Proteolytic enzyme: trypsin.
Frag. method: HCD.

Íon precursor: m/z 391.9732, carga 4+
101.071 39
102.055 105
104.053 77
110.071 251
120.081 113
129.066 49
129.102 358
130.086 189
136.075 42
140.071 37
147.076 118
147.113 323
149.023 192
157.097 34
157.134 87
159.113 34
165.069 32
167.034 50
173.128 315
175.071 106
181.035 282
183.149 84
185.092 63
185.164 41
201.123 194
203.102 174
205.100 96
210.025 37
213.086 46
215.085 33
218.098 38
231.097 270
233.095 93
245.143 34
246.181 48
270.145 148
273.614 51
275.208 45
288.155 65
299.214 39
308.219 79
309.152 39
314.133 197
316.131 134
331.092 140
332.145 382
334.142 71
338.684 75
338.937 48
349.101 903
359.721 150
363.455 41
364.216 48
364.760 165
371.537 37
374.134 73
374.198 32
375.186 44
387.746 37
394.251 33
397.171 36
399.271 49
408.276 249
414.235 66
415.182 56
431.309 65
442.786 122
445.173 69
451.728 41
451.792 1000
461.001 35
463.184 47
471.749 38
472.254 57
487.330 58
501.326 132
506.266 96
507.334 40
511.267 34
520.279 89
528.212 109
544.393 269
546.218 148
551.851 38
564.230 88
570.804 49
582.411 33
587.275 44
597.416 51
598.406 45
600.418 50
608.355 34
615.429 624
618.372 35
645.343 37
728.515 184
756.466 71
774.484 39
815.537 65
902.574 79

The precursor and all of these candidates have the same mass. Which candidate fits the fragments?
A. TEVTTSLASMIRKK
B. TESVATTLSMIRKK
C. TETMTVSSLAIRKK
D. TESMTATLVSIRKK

Candidate C: TETMTVSSLAIRKK. b and y ions with a match: 6 for A, 5 for B, 18 for C and 5 for D.

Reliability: 99%
Fragment annotation:
102.055	immonium E
104.053	immonium M
129.102	y1-H2O
130.086	y1-NH3
147.076	int SS-CO
147.113	y1
173.128	int TV-CO
175.071	int SS
201.123	int TV
203.102	a2
205.100	int TM-CO
213.086	b2-H2O
215.085	int TM-H2O
231.097	b2
233.095	int TM
270.145	int TVS-H2O
275.208	y2
288.155	int TVS
308.219	y5 2+
314.133	b3-H2O
316.131	int TMT-H2O
332.145	b3
334.142	int TMT
364.760	y6 2+
375.186	int TVSS
399.271	y7-H2O 2+
408.276	y7 2+
431.309	y3
442.786	y8-H2O 2+
445.173	b4-H2O
451.792	y8 2+
463.184	b4
501.326	y9 2+
544.393	y4
546.218	b5-H2O
551.851	y10 2+
564.230	b5
598.406	y5-NH3
615.429	y5
728.515	y6
815.537	y7
902.574	y8